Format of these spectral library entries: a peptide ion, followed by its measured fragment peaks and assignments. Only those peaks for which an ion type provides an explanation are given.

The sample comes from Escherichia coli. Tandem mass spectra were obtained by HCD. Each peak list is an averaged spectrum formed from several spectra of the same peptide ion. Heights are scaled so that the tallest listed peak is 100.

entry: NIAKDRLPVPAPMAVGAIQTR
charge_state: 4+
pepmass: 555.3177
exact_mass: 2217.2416
peakList:
  175.118: 11.6  # y1
  200.139: 28.2  # a2
  201.104: 4.0  # int. PM-CO
  229.100: 6.2  # int. PM
  276.166: 6.2  # y2
  299.171: 4.8  # b3
  387.198: 4.0  # y3-NH3
  404.225: 22.2  # y3
  504.304: 8.7  # b9²⁺
  517.310: 23.4  # y4
  552.831: 4.1  # b10²⁺
  588.348: 73.4  # y5
  636.875: 9.0  # b12²⁺
  645.368: 100.0  # y6
  702.396: 28.2  # b13²⁺
  737.914: 22.0  # b14²⁺
  744.437: 16.6  # y7
  815.474: 11.4  # y8
  1007.600: 14.3  # b9
  1175.690: 11.2  # b11
Estimated probability: 0.99